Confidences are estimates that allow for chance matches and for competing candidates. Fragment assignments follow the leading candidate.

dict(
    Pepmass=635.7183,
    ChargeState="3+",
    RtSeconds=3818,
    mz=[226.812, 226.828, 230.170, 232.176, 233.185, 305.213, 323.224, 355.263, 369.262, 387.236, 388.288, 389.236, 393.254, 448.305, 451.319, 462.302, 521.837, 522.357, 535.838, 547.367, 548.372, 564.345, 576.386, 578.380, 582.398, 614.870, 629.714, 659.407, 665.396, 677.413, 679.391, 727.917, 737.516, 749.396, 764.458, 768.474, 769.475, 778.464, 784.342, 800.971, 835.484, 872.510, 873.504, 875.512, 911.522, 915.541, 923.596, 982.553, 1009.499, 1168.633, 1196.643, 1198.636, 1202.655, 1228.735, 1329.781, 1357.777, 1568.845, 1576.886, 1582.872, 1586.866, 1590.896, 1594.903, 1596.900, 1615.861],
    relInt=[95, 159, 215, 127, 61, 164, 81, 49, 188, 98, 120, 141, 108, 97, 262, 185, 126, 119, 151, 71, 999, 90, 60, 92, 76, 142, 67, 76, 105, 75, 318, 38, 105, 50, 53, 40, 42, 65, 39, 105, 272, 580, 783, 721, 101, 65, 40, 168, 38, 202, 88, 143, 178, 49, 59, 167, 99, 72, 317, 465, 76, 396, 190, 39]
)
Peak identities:
451.319  y1
548.372  y2
677.413  y3
778.464  y4
835.484  y5
982.553  y6
1168.633  y7
737.516  b1
369.262  b1++
923.596  b2
462.302  b2++
535.838  b3++
564.345  b4++
1228.735  b5
614.870  b5++
1357.777  b6
679.391  b6++
727.917  b7++
659.407  y3-H2O
1329.781  a6
629.714  precursor-H2O+++
305.213  intact tag
Match: (tmtpro)-K(tmtpro)WFGTEPK(tmtpro)
Reliability: 0.99
PTMs: a TMTpro tag on the N-terminus, a TMTpro tag on K1 and a TMTpro tag on K8
Formula: C72[13C]21H144N14[15N]6O21
Precursor error: -0.6 ppm
Explained intensity: 37%
Neutral mass: 1904.133 Da
Order not fixed by the main ion series: none

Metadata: Enzyme: trypsin. Recorded on Orbitrap Fusion Lumos.